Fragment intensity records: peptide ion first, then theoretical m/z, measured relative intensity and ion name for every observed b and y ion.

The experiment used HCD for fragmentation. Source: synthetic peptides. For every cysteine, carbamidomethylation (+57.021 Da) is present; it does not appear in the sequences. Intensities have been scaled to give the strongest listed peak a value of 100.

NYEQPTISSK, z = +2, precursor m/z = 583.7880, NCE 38
147.113 12 y1
234.145 19 y2
278.114 38 b2
316.684 4 y6(2+)
321.177 64 y3
407.156 26 b3
434.261 25 y4
535.309 13 y5
632.361 100 y6
760.420 4 y7
889.463 15 y8

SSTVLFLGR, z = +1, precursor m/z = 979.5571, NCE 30
175.119 100 y1
232.140 23 y2
345.224 29 y3
375.187 57 b4
488.271 45 b5
635.340 26 b6

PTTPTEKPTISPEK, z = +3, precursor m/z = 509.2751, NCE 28
147.113 11 y1
187.108 1 y3(2+)
199.108 27 b2
276.155 1 y2
300.155 11 b3
373.208 15 y3
378.200 1 b7(2+)
386.216 48 y7(2+)
426.727 2 b8(2+)
450.263 5 y8(2+)
460.240 11 y4
498.256 3 b5
565.309 7 y10(2+)
573.324 7 y5
577.309 6 b11(2+)
613.835 100 y11(2+)
627.298 12 b6
664.359 67 y12(2+)
674.372 9 y6
690.356 4 b13(2+)
714.883 41 y13(2+)
755.393 7 b7
771.425 53 y7
899.520 4 y8
1028.562 3 y9
1129.610 2 y10
1226.663 3 y11

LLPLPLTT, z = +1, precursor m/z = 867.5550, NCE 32
221.113 15 y2
227.175 15 b2
324.228 30 b3
334.197 2 y3
431.250 100 y4
437.312 4 b4
534.365 4 b5
544.334 4 y5
641.387 30 y6
647.449 2 b6
754.471 2 y7

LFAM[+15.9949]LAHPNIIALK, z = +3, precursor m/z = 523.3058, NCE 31
147.113 19 y1
260.197 13 y2
261.160 21 b2
331.234 12 y3
332.197 2 b3
384.753 9 y7(2+)
444.318 4 y4
453.282 9 y8(2+)
479.232 3 b4
488.801 4 y9(2+)
506.258 4 b9(2+)
545.343 14 y10(2+)
557.402 2 y5
562.800 4 b10(2+)
618.860 23 y11(2+)
654.379 100 y12(2+)
663.353 2 b6
671.445 5 y6
727.913 45 y13(2+)
768.498 45 y7
800.412 3 b7
905.557 18 y8
976.594 9 y9
1011.508 2 b9
1089.678 6 y10
1124.592 2 b10
1308.713 2 b12

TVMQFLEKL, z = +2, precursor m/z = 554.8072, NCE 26
132.102 4 y1
201.123 42 b2
260.197 10 y2
332.164 4 b3
389.239 7 y3
454.749 18 y7(2+)
460.222 2 b4
489.260 2 b8(2+)
502.324 4 y4
504.283 1 y8(2+)
607.291 3 b5
649.392 15 y5
720.375 3 b6
777.451 14 y6
849.417 5 b7
908.491 100 y7
1007.559 2 y8

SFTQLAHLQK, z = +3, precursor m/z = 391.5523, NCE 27
147.113 24 y1
235.108 32 b2
263.161 9 y4(2+)
275.171 12 y2
298.679 3 y5(2+)
355.221 9 y6(2+)
388.255 26 y3
419.251 9 y7(2+)
469.775 62 y8(2+)
525.314 29 y4
543.309 6 y9(2+)
596.352 56 y5
709.436 100 y6
837.494 6 y7

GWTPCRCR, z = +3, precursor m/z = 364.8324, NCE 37
175.119 58 y1
244.108 38 b2
246.129 8 y3(2+)
326.144 18 y4(2+)
335.150 40 y2
374.671 100 y5(2+)
425.195 35 y6(2+)
491.251 4 y3
651.281 3 y4

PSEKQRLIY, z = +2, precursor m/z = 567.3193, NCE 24
182.081 6 y1
185.092 5 b2
295.165 4 y2
314.135 5 b3
363.698 1 b6(2+)
420.240 10 b7(2+)
442.230 4 b4
475.277 5 y7(2+)
476.782 100 b8(2+)
518.793 16 y8(2+)
564.350 5 y4
570.288 3 b5
692.409 11 y5
726.389 2 b6
820.504 7 y6
839.473 4 b7
949.547 8 y7
952.557 1 b8
1036.579 7 y8

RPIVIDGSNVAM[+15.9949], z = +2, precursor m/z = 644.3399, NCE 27
166.053 83 y1
237.090 100 y2
254.161 3 b2
336.159 8 y3
367.245 3 b3
419.743 2 b8(2+)
450.202 2 y4
466.314 9 b4
476.764 24 b9(2+)
526.298 31 b10(2+)
561.817 7 b11(2+)
579.398 12 b5
594.255 2 y6
694.425 16 b6
709.282 2 y7
751.446 3 b7
822.366 2 y8
838.478 10 b8
952.521 63 b9
1051.589 81 b10
1122.627 66 b11

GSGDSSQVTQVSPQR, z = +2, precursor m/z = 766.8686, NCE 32
145.061 8 b2
175.119 17 y1
202.082 3 b3
317.109 10 b4
400.230 53 y3
404.141 9 b5
487.262 97 y4
491.173 6 b6
586.331 34 y5
619.232 6 b7
714.389 28 y6
718.300 11 b8
815.437 100 y7
819.348 5 b9
914.505 46 y8
947.406 6 b10
1042.564 23 y9
1046.475 5 b11
1129.596 24 y10
1216.628 12 y11

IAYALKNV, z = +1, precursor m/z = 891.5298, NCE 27
348.192 39 b3
360.224 62 y3
419.229 100 b4
473.308 21 y4
532.313 43 b5
544.345 8 y5
660.408 14 b6
707.409 16 y6
774.451 44 b7

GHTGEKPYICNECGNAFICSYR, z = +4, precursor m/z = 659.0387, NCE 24
175.119 2 y1
195.088 9 b2
293.126 8 y4(2+)
296.135 2 b3
338.182 2 y2
349.668 16 y5(2+)
423.202 12 y6(2+)
425.214 13 y3
435.709 1 b8(2+)
458.721 1 y7(2+)
462.875 6 b12(3+)
482.199 2 b5
492.251 6 b9(2+)
516.219 2 b13(3+)
572.266 5 b10(2+)
573.240 4 b15(3+)
585.245 100 y4
596.919 59 b16(3+)
610.294 2 b6
629.288 8 b11(2+)
693.809 24 b12(2+)
698.329 90 y5
773.824 16 b13(2+)
802.335 17 b14(2+)
845.397 55 y6
859.357 36 b15(2+)
894.875 82 b16(2+)
916.435 13 y7
968.409 24 b17(2+)
983.495 2 b9
1024.951 1 b18(2+)
1030.477 2 y8
1087.499 2 y9